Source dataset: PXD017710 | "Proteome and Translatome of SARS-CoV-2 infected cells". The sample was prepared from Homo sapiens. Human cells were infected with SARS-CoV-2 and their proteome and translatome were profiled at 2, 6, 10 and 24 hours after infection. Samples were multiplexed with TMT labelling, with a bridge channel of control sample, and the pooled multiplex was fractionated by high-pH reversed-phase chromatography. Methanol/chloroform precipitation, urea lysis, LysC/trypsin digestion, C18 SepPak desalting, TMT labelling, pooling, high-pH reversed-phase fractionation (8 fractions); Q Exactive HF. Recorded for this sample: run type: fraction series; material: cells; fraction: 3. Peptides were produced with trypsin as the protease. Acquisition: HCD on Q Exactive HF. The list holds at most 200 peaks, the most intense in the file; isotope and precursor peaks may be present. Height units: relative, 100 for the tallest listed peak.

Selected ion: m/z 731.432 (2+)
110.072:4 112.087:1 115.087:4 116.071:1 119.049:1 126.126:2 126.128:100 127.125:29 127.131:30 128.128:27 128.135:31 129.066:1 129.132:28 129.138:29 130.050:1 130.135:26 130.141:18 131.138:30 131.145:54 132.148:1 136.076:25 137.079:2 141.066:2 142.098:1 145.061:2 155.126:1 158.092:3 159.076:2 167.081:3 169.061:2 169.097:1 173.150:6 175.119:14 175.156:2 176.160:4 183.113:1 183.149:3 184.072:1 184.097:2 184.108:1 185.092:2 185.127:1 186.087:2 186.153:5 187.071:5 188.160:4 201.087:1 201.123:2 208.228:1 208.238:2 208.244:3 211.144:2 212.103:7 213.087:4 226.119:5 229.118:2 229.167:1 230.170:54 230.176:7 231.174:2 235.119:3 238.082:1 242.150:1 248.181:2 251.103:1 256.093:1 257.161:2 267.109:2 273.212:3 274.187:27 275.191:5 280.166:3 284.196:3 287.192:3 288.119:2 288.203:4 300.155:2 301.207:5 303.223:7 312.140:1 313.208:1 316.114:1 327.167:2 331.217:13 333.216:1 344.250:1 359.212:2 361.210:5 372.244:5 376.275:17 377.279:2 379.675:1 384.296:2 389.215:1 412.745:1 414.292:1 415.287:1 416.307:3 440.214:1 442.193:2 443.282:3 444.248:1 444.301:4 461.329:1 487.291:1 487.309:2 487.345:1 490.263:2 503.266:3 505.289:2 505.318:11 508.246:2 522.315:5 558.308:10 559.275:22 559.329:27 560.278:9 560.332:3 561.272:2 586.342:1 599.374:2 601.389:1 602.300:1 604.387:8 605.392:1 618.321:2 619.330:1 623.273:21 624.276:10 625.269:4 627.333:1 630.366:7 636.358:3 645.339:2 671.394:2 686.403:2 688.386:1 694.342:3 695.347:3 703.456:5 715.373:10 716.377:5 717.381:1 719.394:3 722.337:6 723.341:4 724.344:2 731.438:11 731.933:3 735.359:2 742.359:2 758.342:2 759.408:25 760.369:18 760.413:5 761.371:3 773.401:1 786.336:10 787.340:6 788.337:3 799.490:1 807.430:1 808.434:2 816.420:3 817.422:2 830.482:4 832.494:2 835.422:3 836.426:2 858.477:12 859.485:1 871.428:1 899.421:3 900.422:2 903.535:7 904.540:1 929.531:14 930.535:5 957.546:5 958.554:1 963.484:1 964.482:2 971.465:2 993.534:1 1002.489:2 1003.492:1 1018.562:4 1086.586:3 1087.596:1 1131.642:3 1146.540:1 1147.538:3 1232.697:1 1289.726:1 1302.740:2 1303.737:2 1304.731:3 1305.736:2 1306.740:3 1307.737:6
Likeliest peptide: (+229.16)-TLDAEVVEK(+229.16) [very strong]
PTMs: a TMT 6/10/11-plex tag on the N-terminus and a TMT 6/10/11-plex tag on K9 | Formula: C59[13C]8H114N12[15N]2O21 | Calculated monoisotopic mass: 1460.8492 Da | Share of listed intensity explained: 55% | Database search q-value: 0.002 | Source protein: Negative elongation factor A (NELFA, Q9H3P2) | Protein's organism: Homo sapiens | Order not shown by the fragments: none
Peaks accounted for: reporter 126.128, reporter 131.145, intact tag 230.170, reporter 128.135, reporter 127.131, reporter 131.138, reporter 129.138, reporter 127.125, reporter 129.132, reporter 128.128, b3 559.329, reporter 130.135, b5 759.408, reporter 130.141, y1 376.275, b1 331.217, b6 858.477, y2 505.318, y3 604.387, y6 903.535, b4 630.366, a1 303.223, b7 957.546, y4 703.456, b5 13C 760.413, b2 444.301, y7 1018.562, a6 830.482, b8 1086.586, y8 1131.642, b3 13C 560.332, a2 416.307, intact tag 13C 231.174, y5 832.494, int LDA 300.155, y1 13C 377.279, reporter 126.126, y2-H2O 487.309, int DAE 316.114, reporter 13C 132.148, y6 13C 904.540, b6 13C 859.485, y3 13C 605.392, b8 13C 1087.596, b7 13C 958.554